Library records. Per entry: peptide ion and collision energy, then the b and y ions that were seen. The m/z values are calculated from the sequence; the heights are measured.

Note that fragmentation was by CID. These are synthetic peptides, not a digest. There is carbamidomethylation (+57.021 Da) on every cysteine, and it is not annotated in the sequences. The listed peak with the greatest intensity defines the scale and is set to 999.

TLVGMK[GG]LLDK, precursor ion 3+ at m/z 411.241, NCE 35
147.11 10 y1
188.12 20 y3²⁺
215.14 160 b2
262.14 50 y2
314.21 30 b3
365.73 40 y5²⁺
372.71 20 b6²⁺
375.22 60 y3
431.25 30 y6²⁺
459.76 110 y7²⁺
485.79 20 b8²⁺
488.31 60 y4
502.27 20 b5
509.29 999 y8²⁺
543.30 10 b9²⁺
565.83 40 y9²⁺

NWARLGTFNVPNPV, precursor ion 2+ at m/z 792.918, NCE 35
301.13 20 b2
372.17 10 b3
426.23 460 y4
525.30 70 y5
528.27 50 b4
580.30 20 b10²⁺
628.83 20 b11²⁺
639.35 50 y6
641.35 70 b5
642.86 30 y12²⁺
685.85 60 b12²⁺
698.37 40 b6
734.38 100 b13²⁺
735.90 30 y13²⁺
799.42 20 b7
887.46 20 y8
944.48 40 y9
946.49 120 b8
1057.57 60 y10
1060.53 100 b9
1159.60 999 b10
1213.67 50 y11
1256.65 10 b11
1284.71 60 y12
1370.70 200 b12

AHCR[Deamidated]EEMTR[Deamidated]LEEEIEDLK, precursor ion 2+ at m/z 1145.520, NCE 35
369.13 90 b3
375.22 50 y3
504.27 80 y4
559.28 10 y9²⁺
617.35 150 y5
655.26 60 b5
746.39 240 y6
784.30 180 b6
837.35 20 b13²⁺
875.44 400 y7
893.89 20 b14²⁺
915.34 180 b7
958.41 30 b15²⁺
1004.48 470 y8
1015.93 90 b16²⁺
1016.39 170 b8
1072.47 80 b17²⁺
1110.00 40 y17²⁺
1117.56 999 y9
1173.48 30 b9
1274.65 180 y10
1286.56 200 b10
1375.70 210 y11
1415.60 80 b11
1506.74 130 y12
1544.65 70 b12
1635.78 290 y13
1673.69 160 b13
1764.82 160 y14
1786.77 170 b14
1915.82 80 b15
1921.91 40 y15

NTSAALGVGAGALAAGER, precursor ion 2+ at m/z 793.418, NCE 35
361.18 122 y3
432.22 171 y4
445.20 49 b5
503.26 268 y5
558.29 73 b6
571.32 24 y13²⁺
615.31 49 b7
616.34 171 y6
642.36 24 y15²⁺
685.87 122 y16²⁺
687.38 219 y7
714.38 292 b8
736.40 146 y17²⁺
744.40 439 y8
771.40 292 b9
815.44 268 y9
842.44 195 b10
872.46 999 y10
899.46 97 b11
970.50 122 b12
971.53 268 y11
1028.55 585 y12
1083.58 195 b13
1141.63 146 y13
1154.62 146 b14
1212.67 122 y14
1225.65 122 b15
1282.68 49 b16
1283.71 49 y15
1411.72 49 b17

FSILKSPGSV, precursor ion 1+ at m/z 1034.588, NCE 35
348.19 60 b3
359.19 20 y4
446.22 60 y5
461.28 160 b4
574.32 100 y6
589.37 150 b5
676.40 999 b6
687.40 70 y7
773.46 30 b7
800.49 30 y8
830.48 30 b8
917.51 320 b9

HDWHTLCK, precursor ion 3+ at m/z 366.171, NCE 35
147.11 88 y1
253.09 900 b2
261.14 99 y4²⁺
288.62 648 b4²⁺
307.14 132 y2
329.67 209 y5²⁺
339.14 296 b5²⁺
395.69 55 b6²⁺
420.23 307 y3
422.71 999 y6²⁺
439.17 33 b3
475.70 483 b7²⁺
480.22 176 y7²⁺
521.28 714 y4
576.23 66 b4
658.33 33 y5
790.36 22 b6

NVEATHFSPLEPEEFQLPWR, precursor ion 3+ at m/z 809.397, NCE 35
286.17 20 y4²⁺
343.16 30 b3
458.25 300 y3
492.23 20 b9²⁺
548.77 40 b10²⁺
571.34 140 y4
601.30 999 y9²⁺
613.30 200 b11²⁺
652.30 10 b6
661.82 10 b12²⁺
665.82 30 y10²⁺
699.39 80 y5
726.34 40 b13²⁺
770.89 190 y12²⁺
790.86 170 b14²⁺
846.46 100 y6
864.40 80 b15²⁺
886.41 160 b8
887.94 20 y14²⁺
928.43 200 b16²⁺
975.50 110 y7
983.46 10 b9
984.97 609 b17²⁺
1033.50 20 b18²⁺
1042.52 20 y17²⁺
1096.54 60 b10
1104.55 20 y8
1107.04 80 y18²⁺
1126.54 40 b19²⁺
1201.60 170 y9
1225.58 340 b11

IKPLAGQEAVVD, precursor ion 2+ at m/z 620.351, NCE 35
233.11 250 y2
242.19 177 b2
332.18 31 y3
339.24 21 b3
403.22 10 y4
452.32 31 b4
454.76 83 b9²⁺
504.30 323 b10²⁺
523.36 135 b5
532.26 62 y5
553.83 635 b11²⁺
563.81 177 y11²⁺
580.38 31 b6
660.32 10 y6
708.44 83 b7
717.34 62 y7
788.38 62 y8
837.48 73 b8
908.52 114 b9
998.52 843 y10
1007.59 999 b10
1106.66 31 b11

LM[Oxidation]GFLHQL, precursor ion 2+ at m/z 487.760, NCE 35
260.16 50 y2
261.13 240 b2
318.15 40 b3
357.70 30 y6²⁺
358.18 20 b6²⁺
397.22 170 y3
422.21 330 b7²⁺
431.22 350 y7²⁺
465.22 120 b4
510.30 130 y4
578.30 40 b5
657.37 50 y5
714.39 999 y6
715.36 400 b6
843.42 50 b7
861.43 90 y7